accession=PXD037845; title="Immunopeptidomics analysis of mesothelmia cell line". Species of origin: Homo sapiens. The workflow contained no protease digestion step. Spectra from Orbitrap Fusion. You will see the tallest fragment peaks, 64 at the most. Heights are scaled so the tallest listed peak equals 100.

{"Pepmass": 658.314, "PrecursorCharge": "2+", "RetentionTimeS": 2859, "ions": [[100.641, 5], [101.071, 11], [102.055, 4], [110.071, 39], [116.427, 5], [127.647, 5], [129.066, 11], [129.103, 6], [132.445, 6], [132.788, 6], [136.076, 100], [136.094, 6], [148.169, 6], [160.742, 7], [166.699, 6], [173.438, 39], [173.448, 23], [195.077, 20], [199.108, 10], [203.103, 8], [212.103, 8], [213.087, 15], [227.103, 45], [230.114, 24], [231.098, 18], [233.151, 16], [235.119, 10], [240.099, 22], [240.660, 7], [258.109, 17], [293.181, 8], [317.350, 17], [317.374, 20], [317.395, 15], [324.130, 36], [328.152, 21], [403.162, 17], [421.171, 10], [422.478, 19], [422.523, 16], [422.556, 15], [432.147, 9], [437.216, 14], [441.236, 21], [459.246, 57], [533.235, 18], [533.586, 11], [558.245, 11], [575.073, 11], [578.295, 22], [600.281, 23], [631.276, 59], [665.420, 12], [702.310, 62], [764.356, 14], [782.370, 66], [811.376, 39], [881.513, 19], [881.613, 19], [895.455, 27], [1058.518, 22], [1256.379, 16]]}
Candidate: QEYIDAHPETI 99%
Explained intensity: 65%
Bond coverage: 5 of 10
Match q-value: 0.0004
Protein's organism: Homo sapiens
Precursor neutral mass: 1314.613 Da
Peak identities: 136.08 is imm(Y), 782.37 is y7, 702.31 is b6-18, 631.28 is b5-18, 459.25 is y4, 227.10 is internal PE, 110.07 is imm(H), 324.13 is internal DAH, 895.46 is y8, 230.11 is a2, 240.10 is b2-18, 578.30 is y5-18, 1058.52 is y9, 441.24 is y4-18, 328.15 is internal PET, 533.24 is b9-18^2, 231.10 is internal ET, 258.11 is b2, 403.16 is b3-18, 233.15 is y2, 213.09 is internal ET-18, 437.22 is internal IDAH, 764.36 is y7-18, 101.07 is a1, 199.11 is internal PE-28, 421.17 is b3, 235.12 is internal HP, 203.10 is internal ET-28, 102.06 is imm(E)